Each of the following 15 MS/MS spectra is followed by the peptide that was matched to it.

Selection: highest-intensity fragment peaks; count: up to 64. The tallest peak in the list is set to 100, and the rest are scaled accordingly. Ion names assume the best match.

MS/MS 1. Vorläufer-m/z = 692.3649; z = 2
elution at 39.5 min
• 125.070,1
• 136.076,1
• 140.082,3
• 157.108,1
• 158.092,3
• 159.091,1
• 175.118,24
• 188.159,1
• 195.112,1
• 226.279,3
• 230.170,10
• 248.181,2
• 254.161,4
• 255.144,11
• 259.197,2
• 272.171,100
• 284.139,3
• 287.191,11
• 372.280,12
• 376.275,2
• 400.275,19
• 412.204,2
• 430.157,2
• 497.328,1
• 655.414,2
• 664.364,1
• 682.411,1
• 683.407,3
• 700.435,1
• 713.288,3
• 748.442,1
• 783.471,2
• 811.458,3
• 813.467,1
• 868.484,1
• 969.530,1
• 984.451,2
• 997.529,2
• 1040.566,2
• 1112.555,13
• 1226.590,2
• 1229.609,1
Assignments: 157.108 y1-H2O, 158.092 y1-NH3, 159.091 imm. W, 175.118 y1, 230.170 intact tag, 254.161 y2-H2O, 255.144 y2-NH3, 259.197 a1, 272.171 y2, 284.139 internal-PW, 287.191 b1, 372.280 a2, 400.275 b2, 430.157 internal-QGED, 497.328 b3, 655.414 a4, 683.407 b4, 713.288 internal-PWQGED, 783.471 a5, 811.458 b5, 868.484 b6, 969.530 a7, 984.451 y8, 997.529 b7, 1112.555 b8
First choice: [TMT6plex]-GLPWQGEDPR
Probability correct: 99%
Formula: C59[13C]4H95N16[15N]O18
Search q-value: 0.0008
Source protein: Unconventional myosin-IXb (MYO9B, Q13459)
Taxon: Homo sapiens
Neutral mass: 1382.715 Da
Residues the ladder does not order: none

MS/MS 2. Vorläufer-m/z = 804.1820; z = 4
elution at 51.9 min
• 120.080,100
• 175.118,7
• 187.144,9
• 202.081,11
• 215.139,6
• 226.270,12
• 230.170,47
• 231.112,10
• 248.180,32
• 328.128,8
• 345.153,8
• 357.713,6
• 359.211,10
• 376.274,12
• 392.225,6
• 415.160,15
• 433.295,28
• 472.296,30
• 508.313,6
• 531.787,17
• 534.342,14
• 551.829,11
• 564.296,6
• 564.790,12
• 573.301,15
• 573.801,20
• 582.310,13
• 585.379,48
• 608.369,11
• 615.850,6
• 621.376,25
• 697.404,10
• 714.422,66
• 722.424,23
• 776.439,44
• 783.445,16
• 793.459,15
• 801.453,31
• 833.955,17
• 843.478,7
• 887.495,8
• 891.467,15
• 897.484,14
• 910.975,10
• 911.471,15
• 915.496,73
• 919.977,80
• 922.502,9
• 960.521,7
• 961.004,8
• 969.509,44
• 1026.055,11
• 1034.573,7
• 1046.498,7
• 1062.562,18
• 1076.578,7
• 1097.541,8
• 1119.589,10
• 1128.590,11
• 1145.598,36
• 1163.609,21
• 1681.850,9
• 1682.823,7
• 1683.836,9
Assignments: 120.080 imm. F, 187.144 internal-TL-CO, 202.081 internal-SN, 215.139 internal-TL, 230.170 intact tag, 359.211 b1, 376.274 y1, 433.295 y2, 472.296 b2, 534.342 y3, 585.379 b3, 621.376 y4, 697.404 y9 2+, 714.422 b4, 722.424 y5, 776.439 y11 2+, 783.445 b5-H2O, 793.459 y6, 801.453 b5, 833.955 y12 2+, 887.495 a6, 891.467 y13 2+, 897.484 b6-H2O, 910.975 y14-H2O 2+, 911.471 y14-NH3 2+, 915.496 b6, 919.977 y14 2+, 922.502 y7, 961.004 y15-NH3 2+, 969.509 y15 2+, 1026.055 y16 2+, 1034.573 a7, 1062.562 b7, 1076.578 y17 2+, 1145.598 b8-H2O, 1163.609 b8
First choice: [TMT6plex]-ELLESNFTLVGDDGTNK[TMT6plex]EATSTGK[TMT6plex]
Probability correct: 99%
Formula: C130[13C]12H232N31[15N]3O49
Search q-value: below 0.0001
Source protein: PAT complex subunit CCDC47 (CCDC47, Q96A33)
Taxon: Homo sapiens
Neutral mass: 3212.699 Da
Residues the ladder does not order: G14-T15, N16-K17

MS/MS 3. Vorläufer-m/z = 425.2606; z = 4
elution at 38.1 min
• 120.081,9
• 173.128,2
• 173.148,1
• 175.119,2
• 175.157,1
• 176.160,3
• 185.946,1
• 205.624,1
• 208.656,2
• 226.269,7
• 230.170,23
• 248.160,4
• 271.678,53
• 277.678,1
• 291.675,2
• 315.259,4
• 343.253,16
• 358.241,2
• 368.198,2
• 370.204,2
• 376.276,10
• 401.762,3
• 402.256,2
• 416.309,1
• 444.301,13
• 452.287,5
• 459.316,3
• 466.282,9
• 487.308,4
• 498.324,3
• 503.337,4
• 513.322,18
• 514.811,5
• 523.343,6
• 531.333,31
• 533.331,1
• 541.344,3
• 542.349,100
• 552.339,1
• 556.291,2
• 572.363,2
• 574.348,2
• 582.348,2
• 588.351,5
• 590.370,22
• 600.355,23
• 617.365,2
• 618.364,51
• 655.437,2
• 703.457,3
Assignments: 120.081 imm. F, 230.170 intact tag, 358.241 b2 2+, 376.276 y1, 401.762 b3 2+, 466.282 b4 2+, 514.811 b5 2+, 523.343 y2, 588.351 b6 2+
First choice: [TMT6plex]-K[TMT6plex]QSEPFFK[TMT6plex]
Probability correct: 90%
Formula: C72[13C]12H131N14[15N]3O19
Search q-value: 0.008
Source protein: Glucose-6-phosphate 1-dehydrogenase (G6PD, P11413)
Taxon: Homo sapiens
Neutral mass: 1697.013 Da
Residues the ladder does not order: K1-Q2

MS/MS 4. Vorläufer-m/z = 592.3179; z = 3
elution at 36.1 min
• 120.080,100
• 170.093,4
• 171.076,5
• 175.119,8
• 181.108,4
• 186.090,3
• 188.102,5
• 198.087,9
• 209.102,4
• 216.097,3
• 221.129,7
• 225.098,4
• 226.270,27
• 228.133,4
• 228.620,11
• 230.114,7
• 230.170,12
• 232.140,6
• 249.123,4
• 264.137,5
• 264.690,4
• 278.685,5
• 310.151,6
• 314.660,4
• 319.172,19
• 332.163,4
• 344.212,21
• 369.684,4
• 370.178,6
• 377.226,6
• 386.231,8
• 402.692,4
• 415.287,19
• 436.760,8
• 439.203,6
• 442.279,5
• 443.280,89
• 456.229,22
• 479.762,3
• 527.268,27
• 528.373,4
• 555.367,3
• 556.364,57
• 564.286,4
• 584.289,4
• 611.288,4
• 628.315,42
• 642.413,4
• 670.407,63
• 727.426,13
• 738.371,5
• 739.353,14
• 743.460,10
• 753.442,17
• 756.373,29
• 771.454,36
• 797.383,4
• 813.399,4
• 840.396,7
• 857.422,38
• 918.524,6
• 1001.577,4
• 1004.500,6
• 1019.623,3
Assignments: 120.080 imm. F, 175.119 y1, 181.108 internal-AH-CO, 188.102 internal-NT-CO, 198.087 internal-NT-H2O, 209.102 internal-AH, 216.097 internal-NT, 221.129 internal-TF-CO, 225.098 internal-HS, 228.133 internal-IN, 228.620 y4 2+, 230.114 internal-TQ, 230.170 intact tag, 232.140 y2, 249.123 internal-TF, 264.137 y5 2+, 310.151 internal-TAH, 314.660 y6 2+, 319.172 y3, 344.212 b1, 369.684 y7-H2O 2+, 370.178 y7-NH3 2+, 415.287 a2, 439.203 y4-NH3, 443.280 b2, 456.229 y4, 527.268 y5, 528.373 a3, 556.364 b3, 611.288 y6-NH3, 628.315 y6, 642.413 a4, 670.407 b4, 739.353 y7-NH3, 743.460 a5, 753.442 b5-H2O, 756.373 y7, 771.454 b5, 840.396 y8-NH3, 857.422 y8, 918.524 b6
First choice: [TMT6plex]-NVINTFTQTAHSGR
Probability correct: 99%
Formula: C73[13C]4H124N23[15N]O24
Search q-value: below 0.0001
Source protein: NADPH:adrenodoxin oxidoreductase, mitochondrial (FDXR, P22570)
Taxon: Homo sapiens
Neutral mass: 1773.932 Da
Residues the ladder does not order: none

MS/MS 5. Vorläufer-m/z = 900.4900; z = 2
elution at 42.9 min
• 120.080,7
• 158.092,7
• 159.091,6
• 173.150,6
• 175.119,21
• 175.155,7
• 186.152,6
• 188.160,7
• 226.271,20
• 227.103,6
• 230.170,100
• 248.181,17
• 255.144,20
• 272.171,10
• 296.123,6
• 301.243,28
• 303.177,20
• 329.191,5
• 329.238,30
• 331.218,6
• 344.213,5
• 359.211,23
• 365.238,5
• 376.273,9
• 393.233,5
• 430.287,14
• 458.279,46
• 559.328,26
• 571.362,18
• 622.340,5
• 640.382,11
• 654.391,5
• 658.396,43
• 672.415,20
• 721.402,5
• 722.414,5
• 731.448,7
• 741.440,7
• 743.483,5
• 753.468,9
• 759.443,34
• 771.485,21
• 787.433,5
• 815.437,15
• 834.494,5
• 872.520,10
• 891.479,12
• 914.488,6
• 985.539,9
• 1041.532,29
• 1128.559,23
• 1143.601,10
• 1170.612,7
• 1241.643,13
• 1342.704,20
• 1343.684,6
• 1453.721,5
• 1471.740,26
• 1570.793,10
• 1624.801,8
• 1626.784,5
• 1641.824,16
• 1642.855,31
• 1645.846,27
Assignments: 158.092 y1-NH3, 175.119 y1, 227.103 internal-PE, 230.170 intact tag, 255.144 y2-NH3, 272.171 y2, 301.243 a1, 329.238 b1, 430.287 a2, 458.279 b2, 559.328 b3, 654.391 b4-H2O, 672.415 b4, 731.448 a5, 741.440 b5-H2O, 759.443 b5, 815.437 y8, 891.479 p-H2O 2+, 985.539 b7, 1041.532 y10, 1128.559 y11, 1143.601 b9, 1241.643 y12, 1342.704 y13, 1453.721 y14-H2O, 1471.740 y14
First choice: [TMT6plex]-VETLSPESALQGSPR
Probability correct: 99%
Formula: C74[13C]4H131N20[15N]O27
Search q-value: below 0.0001
Source protein: Forkhead box protein C2 (FOXC2, Q99958)
Taxon: Homo sapiens
Neutral mass: 1798.965 Da
Residues the ladder does not order: P6-E7, S8-A9, L10-S13

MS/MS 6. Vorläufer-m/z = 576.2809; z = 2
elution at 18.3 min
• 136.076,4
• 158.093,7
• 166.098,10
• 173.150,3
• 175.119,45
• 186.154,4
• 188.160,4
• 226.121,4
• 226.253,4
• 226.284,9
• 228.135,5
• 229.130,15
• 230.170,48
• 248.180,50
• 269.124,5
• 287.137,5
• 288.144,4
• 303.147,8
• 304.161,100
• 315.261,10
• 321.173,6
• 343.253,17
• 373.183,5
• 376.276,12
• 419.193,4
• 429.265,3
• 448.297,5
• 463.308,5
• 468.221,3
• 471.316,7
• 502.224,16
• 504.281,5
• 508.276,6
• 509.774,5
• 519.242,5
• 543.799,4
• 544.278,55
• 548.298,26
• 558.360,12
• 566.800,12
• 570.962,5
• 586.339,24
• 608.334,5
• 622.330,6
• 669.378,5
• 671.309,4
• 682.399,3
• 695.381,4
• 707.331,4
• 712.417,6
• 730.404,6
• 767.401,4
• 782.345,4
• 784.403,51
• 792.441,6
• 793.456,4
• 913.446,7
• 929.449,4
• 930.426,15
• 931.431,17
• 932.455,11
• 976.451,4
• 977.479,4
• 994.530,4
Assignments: 158.093 y1-NH3, 175.119 y1, 230.170 intact tag, 287.137 y2-NH3, 304.161 y2, 315.261 a1, 343.253 b1, 471.316 b2, 502.224 y4-CH4SO, 544.278 p-CH4SO 2+, 586.339 b3, 669.378 b4-CH4SO, 784.403 b5-CH4SO, 913.446 b6-CH4SO
First choice: [TMT6plex]-LQDM[Oxidation]DER
Probability correct: 98%
Formula: C43[13C]4H79N12[15N]O18S
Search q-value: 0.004
Source protein: Cdc42-interacting protein 4 (TRIP10, Q15642)
Taxon: Homo sapiens
Neutral mass: 1150.547 Da
Residues the ladder does not order: M4-D5

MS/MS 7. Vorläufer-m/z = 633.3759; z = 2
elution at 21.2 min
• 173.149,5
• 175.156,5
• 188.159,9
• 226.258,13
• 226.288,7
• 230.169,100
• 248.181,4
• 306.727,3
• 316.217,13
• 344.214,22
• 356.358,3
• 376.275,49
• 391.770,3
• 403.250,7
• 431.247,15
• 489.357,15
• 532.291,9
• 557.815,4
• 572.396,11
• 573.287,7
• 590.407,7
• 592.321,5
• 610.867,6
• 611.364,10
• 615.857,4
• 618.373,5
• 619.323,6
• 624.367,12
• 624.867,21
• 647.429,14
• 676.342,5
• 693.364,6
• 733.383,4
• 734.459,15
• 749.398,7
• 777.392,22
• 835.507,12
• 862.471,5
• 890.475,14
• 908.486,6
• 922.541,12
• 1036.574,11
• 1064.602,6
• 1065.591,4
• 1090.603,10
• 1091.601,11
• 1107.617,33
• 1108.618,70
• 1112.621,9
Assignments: 230.169 intact tag, 316.217 a1, 344.214 b1, 376.275 y1, 403.250 a2, 431.247 b2, 489.357 y2, 532.291 b3, 572.396 y3-H2O, 590.407 y3, 619.323 b4, 624.367 p-H2O 2+, 624.867 p-NH3 2+, 647.429 y4, 676.342 b5, 734.459 y5, 749.398 a6, 777.392 b6, 835.507 y6, 890.475 b7, 922.541 y7
First choice: [TMT6plex]-NSTSGTIK[TMT6plex]
Probability correct: 99%
Formula: C48[13C]8H98N12[15N]2O18
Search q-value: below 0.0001
Source protein: Nucleolus and neural progenitor protein (NEPRO, Q6NW34)
Taxon: Homo sapiens
Neutral mass: 1264.737 Da
Residues the ladder does not order: none

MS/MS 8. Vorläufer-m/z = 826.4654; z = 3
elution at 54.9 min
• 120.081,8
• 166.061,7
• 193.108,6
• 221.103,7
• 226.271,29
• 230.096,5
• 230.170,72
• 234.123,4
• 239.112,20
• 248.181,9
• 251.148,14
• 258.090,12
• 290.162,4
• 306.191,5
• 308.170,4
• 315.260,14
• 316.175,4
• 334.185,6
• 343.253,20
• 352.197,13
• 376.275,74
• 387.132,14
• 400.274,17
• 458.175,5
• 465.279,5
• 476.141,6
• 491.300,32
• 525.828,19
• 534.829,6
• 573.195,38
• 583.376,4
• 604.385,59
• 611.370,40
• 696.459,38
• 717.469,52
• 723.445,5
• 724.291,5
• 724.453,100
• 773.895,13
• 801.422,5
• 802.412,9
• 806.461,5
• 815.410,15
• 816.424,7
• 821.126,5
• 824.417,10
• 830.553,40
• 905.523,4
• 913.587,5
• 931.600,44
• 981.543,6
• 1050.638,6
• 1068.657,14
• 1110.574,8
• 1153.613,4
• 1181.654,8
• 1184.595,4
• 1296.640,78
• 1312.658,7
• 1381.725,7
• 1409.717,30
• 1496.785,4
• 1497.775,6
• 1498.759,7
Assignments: 221.103 internal-HT-H2O, 230.096 internal-PC[Carbamidomethyl]-CO, 230.170 intact tag, 239.112 internal-HT, 251.148 internal-IH, 258.090 internal-PC[Carbamidomethyl], 315.260 a1, 334.185 internal-IHT-H2O, 343.253 b1, 352.197 internal-IHT, 376.275 y1, 387.132 internal-PC[Carbamidomethyl]E, 400.274 b2, 465.279 internal-IHTL, 476.141 internal-C[Carbamidomethyl]EAD, 491.300 y2, 525.828 y7-H2O 2+, 534.829 y7 2+, 573.195 internal-PC[Carbamidomethyl]EAD, 583.376 a4, 604.385 y3, 611.370 b4, 696.459 a5, 717.469 y4, 724.453 b5, 773.895 b12 2+, 815.410 b13-H2O 2+, 824.417 b13 2+, 830.553 y5, 913.587 y6-H2O, 931.600 y6, 981.543 b7, 1050.638 y7-H2O, 1068.657 y7, 1110.574 b8, 1296.640 b10, 1381.725 a11, 1409.717 b11
First choice: [TMT6plex]-LGPNLPC[Carbamidomethyl]EADIHTLILDK[TMT6plex]
Probability correct: 99%
Formula: C105[13C]8H187N25[15N]2O32S
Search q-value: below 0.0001
Source protein: Centrosomal protein of 97 kDa (CEP97, Q8IW35)
Taxon: Homo sapiens
Neutral mass: 2476.374 Da
Residues the ladder does not order: P3-N4, P6-C7, A9-D10

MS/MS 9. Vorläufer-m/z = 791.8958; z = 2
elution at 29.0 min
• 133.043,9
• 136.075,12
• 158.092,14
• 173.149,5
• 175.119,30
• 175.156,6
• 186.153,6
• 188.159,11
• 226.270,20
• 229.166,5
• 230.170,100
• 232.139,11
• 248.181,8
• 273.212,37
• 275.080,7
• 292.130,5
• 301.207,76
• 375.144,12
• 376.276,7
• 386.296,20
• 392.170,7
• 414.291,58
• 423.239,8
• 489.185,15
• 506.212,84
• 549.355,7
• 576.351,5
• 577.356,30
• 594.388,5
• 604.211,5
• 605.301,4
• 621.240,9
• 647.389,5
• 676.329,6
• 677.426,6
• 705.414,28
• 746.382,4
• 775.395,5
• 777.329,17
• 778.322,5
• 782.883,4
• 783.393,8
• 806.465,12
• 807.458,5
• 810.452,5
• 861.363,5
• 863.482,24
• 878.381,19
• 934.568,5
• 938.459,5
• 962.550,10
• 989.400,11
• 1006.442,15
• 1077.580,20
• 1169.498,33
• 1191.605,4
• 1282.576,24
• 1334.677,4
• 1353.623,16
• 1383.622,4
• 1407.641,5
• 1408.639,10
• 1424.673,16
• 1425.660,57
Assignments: 133.043 imm. C(cam), 136.075 imm. Y, 158.092 y1-NH3, 175.119 y1, 230.170 intact tag, 232.139 y2, 273.212 a1, 275.080 internal-NC[Carbamidomethyl], 292.130 internal-YQ, 301.207 b1, 375.144 y3-NH3, 386.296 a2, 392.170 y3, 414.291 b2, 489.185 y4-NH3, 506.212 y4, 549.355 a3, 577.356 b3, 604.211 y5-NH3, 621.240 y5, 705.414 b4, 777.329 y7, 782.883 p-H2O 2+, 806.465 b5, 863.482 b6, 878.381 y8, 962.550 b7, 989.400 y9-NH3, 1006.442 y9, 1077.580 b8, 1169.498 y10, 1282.576 y11
First choice: [TMT6plex]-ALYQTGVDNC[Carbamidomethyl]GR
Probability correct: 99%
Formula: C63[13C]4H108N19[15N]O22S
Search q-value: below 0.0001
Source protein: Ganglioside-induced differentiation-associated protein 2 (GDAP2, Q9NXN4)
Taxon: Homo sapiens
Neutral mass: 1581.777 Da
Residues the ladder does not order: none

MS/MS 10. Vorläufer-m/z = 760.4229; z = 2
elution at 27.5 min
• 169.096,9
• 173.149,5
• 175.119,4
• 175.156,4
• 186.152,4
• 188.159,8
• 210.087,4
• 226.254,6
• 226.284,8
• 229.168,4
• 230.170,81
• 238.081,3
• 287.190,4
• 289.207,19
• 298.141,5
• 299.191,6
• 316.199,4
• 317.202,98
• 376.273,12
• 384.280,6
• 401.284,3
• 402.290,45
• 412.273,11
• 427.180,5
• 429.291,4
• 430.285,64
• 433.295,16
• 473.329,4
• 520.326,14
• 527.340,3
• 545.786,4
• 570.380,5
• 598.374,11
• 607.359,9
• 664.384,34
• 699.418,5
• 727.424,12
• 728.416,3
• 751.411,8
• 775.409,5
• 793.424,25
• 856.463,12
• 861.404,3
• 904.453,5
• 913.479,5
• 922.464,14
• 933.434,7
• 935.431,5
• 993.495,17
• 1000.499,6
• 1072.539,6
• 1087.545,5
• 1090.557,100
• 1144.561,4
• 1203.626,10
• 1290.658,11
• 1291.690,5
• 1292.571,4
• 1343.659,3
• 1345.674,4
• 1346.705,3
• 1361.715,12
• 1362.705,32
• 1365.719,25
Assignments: 169.096 internal-PA, 230.170 intact tag, 289.207 a1, 298.141 internal-PAE, 317.202 b1, 376.273 y1, 402.290 a2, 412.273 b2-H2O, 427.180 internal-PAEE, 430.285 b2, 433.295 y2, 520.326 y3, 527.340 b3, 545.786 y9 2+, 570.380 a4, 598.374 b4, 607.359 y4, 664.384 y5, 699.418 a5, 727.424 b5, 751.411 p-H2O 2+, 775.409 y6-H2O, 793.424 y6, 856.463 b6, 904.453 y7-H2O, 913.479 b7, 922.464 y7, 993.495 y8, 1000.499 b8, 1072.539 y9-H2O, 1087.545 b9, 1090.557 y9, 1144.561 b10, 1203.626 y10
First choice: [TMT6plex]-SLPAEEGSSGK[TMT6plex]
Probability correct: 99%
Formula: C59[13C]8H112N14[15N]2O23
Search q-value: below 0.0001
Source protein: G patch domain-containing protein 8 (GPATCH8, Q9UKJ3)
Taxon: Homo sapiens
Neutral mass: 1518.831 Da
Residues the ladder does not order: none

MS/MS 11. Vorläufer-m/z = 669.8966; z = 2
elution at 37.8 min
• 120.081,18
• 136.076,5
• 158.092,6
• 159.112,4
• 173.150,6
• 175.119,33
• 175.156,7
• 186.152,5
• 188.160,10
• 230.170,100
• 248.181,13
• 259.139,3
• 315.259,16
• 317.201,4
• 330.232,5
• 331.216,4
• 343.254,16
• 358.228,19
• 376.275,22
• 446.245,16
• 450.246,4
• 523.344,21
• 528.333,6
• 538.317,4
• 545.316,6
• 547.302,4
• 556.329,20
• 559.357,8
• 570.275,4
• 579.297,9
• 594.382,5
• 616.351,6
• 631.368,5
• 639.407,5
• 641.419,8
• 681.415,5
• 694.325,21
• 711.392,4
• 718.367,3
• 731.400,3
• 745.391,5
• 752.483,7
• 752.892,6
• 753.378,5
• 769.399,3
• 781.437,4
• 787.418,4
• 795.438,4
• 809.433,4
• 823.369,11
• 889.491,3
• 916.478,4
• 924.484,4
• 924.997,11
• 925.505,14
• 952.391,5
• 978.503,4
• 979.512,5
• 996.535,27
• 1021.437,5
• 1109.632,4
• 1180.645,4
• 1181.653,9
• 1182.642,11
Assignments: 120.081 imm. F, 158.092 y1-NH3, 175.119 y1, 230.170 intact tag, 315.259 a1, 343.254 b1, 450.246 y3, 547.302 internal-PAGAIH, 570.275 y4-NH3, 639.407 b5, 752.483 b6, 979.512 y9-NH3, 996.535 y9
First choice: [TMT6plex]-LPAGAIHFQR
Probability correct: 98%
Formula: C59[13C]4H100N17[15N]O14
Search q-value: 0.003
Source protein: Protein OS-9 (OS9, Q13438)
Taxon: Homo sapiens
Neutral mass: 1337.779 Da
Residues the ladder does not order: P2-A5, F8-Q9

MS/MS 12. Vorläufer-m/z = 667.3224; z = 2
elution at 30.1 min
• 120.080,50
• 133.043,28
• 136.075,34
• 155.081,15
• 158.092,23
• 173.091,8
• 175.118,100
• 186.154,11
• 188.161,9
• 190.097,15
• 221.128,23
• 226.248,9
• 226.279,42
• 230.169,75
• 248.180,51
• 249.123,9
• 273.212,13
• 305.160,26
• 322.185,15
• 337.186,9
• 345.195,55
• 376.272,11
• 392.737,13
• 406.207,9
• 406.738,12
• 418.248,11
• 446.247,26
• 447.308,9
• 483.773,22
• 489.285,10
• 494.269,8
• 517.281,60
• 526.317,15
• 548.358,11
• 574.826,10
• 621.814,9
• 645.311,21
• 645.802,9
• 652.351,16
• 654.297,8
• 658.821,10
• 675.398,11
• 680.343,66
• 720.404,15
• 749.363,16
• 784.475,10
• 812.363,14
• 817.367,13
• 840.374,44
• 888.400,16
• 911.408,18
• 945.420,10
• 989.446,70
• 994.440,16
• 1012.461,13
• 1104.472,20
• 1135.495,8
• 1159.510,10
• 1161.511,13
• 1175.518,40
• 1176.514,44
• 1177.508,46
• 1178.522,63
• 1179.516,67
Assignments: 120.080 imm. F, 133.043 imm. C(cam), 136.075 imm. Y, 155.081 internal-TA-H2O, 158.092 y1-NH3, 173.091 internal-TA, 175.118 y1, 221.128 internal-TF-CO, 230.169 intact tag, 249.123 internal-TF, 305.160 y2-NH3, 322.185 y2, 345.195 b1, 406.207 y3-NH3, 418.248 a2, 446.247 b2, 489.285 a3, 494.269 y4, 517.281 b3, 652.351 a4, 654.297 y5, 680.343 b4, 817.367 y6, 840.374 b5, 888.400 y7, 911.408 b6, 989.446 y8, 994.440 b7-H2O, 1012.461 b7, 1159.510 b8
First choice: [TMT6plex]-DTAYC[Carbamidomethyl]ATFR
Probability correct: 99%
Formula: C55[13C]4H89N14[15N]O18S
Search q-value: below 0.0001
Source protein: U3 small nucleolar RNA-associated protein 15 homolog (UTP15, Q8TED0)
Taxon: Homo sapiens
Neutral mass: 1332.630 Da
Residues the ladder does not order: none

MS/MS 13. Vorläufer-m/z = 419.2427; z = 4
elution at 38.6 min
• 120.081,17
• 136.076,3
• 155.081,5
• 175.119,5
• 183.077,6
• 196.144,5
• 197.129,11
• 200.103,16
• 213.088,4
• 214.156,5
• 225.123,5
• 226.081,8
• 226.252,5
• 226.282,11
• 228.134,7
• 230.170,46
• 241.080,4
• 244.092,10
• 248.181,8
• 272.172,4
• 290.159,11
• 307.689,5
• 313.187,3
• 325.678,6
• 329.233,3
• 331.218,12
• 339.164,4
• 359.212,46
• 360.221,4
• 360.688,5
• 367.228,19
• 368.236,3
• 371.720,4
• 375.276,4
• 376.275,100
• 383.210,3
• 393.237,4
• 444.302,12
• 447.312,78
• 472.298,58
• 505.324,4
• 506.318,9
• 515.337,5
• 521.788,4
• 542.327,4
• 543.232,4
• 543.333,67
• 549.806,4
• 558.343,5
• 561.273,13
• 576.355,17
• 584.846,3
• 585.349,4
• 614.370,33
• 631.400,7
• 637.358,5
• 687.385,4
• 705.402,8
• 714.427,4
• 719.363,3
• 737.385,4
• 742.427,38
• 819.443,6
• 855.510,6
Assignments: 200.103 internal-AQ, 226.081 internal-NE-H2O, 228.134 internal-LN, 230.170 intact tag, 244.092 internal-NE, 313.187 internal-AQL, 331.218 a1, 359.212 b1, 376.275 y1, 444.302 a2, 447.312 y2, 472.298 b2, 515.337 a3, 521.788 y7-H2O 2+, 543.333 b3, 558.343 y3-H2O, 576.355 y3, 614.370 b4, 687.385 y4-H2O, 705.402 y4, 742.427 b5, 819.443 y5, 855.510 b6
First choice: [TMT6plex]-ELAAQLNEEAK[TMT6plex]
Probability correct: 99%
Formula: C67[13C]8H126N16[15N]2O24
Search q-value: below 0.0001
Source protein: FACT complex subunit SPT16 (SUPT16H, Q9Y5B9)
Taxon: Homo sapiens
Neutral mass: 1672.942 Da
Residues the ladder does not order: none

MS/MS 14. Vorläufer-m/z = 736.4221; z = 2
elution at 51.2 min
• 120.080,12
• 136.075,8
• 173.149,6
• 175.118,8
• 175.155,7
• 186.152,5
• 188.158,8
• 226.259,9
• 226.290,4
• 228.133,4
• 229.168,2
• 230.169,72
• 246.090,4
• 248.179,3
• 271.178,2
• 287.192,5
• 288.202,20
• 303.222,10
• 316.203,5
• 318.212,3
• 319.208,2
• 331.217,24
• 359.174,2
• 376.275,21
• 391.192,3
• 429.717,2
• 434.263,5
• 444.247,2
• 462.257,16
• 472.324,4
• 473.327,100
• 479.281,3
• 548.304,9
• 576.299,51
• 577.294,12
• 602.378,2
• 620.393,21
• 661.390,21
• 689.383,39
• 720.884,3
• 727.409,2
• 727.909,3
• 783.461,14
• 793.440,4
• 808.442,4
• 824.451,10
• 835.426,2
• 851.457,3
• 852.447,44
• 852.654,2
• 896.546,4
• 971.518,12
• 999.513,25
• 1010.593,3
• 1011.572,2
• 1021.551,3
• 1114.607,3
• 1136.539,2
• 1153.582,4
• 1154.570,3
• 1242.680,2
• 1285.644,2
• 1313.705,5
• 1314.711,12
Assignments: 120.080 imm. F, 136.075 imm. Y, 228.133 internal-NI, 230.169 intact tag, 246.090 internal-MN, 303.222 a1, 331.217 b1, 359.174 internal-MNI, 376.275 y1, 434.263 a2, 444.247 b2-H2O, 462.257 b2, 473.327 y2, 548.304 a3, 576.299 b3, 620.393 y3, 661.390 a4, 689.383 b4, 727.409 p-H2O 2+, 727.909 p-NH3 2+, 783.461 y4, 824.451 a5, 835.426 b5-NH3, 852.447 b5, 896.546 y5, 971.518 a6, 999.513 b6, 1010.593 y6
First choice: [TMT6plex]-TMNIYFPK[TMT6plex]
Probability correct: 99%
Formula: C64[13C]8H112N12[15N]2O16S
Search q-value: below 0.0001
Source protein: Phospholipase A-2-activating protein (PLAA, Q9Y263)
Taxon: Homo sapiens
Neutral mass: 1470.830 Da
Residues the ladder does not order: none

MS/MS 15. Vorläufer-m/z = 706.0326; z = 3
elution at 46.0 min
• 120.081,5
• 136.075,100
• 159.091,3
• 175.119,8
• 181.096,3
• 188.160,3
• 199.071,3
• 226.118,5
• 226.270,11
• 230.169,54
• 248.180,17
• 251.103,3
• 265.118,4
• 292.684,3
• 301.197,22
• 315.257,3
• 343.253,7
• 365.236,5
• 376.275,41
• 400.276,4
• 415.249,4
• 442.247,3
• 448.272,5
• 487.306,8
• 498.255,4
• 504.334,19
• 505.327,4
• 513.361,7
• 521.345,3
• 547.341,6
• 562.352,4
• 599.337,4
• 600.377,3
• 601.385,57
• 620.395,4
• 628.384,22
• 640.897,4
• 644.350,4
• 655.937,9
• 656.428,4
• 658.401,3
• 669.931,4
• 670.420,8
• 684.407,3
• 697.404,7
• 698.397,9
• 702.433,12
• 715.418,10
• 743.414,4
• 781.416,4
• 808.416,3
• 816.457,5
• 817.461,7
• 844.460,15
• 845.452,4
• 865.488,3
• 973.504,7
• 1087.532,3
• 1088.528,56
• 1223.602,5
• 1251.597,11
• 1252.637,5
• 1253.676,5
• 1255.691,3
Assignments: 136.075 imm. Y, 226.118 internal-PQ, 230.169 intact tag, 265.118 internal-YT, 292.684 y3-NH3 2+, 301.197 y3 2+, 315.257 a1, 343.253 b1, 376.275 y1, 400.276 b2, 487.306 y2-NH3, 504.334 y2, 513.361 b3, 601.385 y3, 628.384 b4, 697.404 b5-H2O, 702.433 y4, 715.418 b5, 844.460 b6, 865.488 y5, 973.504 b7, 1088.528 b8, 1223.602 a9, 1251.597 b9
First choice: [TMT6plex]-LGLDSEEDYYTPQK[TMT6plex]
Probability correct: 99%
Formula: C89[13C]8H148N18[15N]2O32
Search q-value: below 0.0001
Source protein: Serine/threonine-protein kinase Nek9 (NEK9, Q8TD19)
Taxon: Homo sapiens
Neutral mass: 2115.076 Da
Residues the ladder does not order: none

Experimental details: Organism of origin: Homo sapiens. The sample: strain: SaOS-2; material: osteosarcoma cells; tmt mix: MST4 overexpression and empty vector control, three replicates each. Peptides were produced with trypsin as the protease. Note that the data were acquired on Orbitrap Fusion with HCD fragmentation.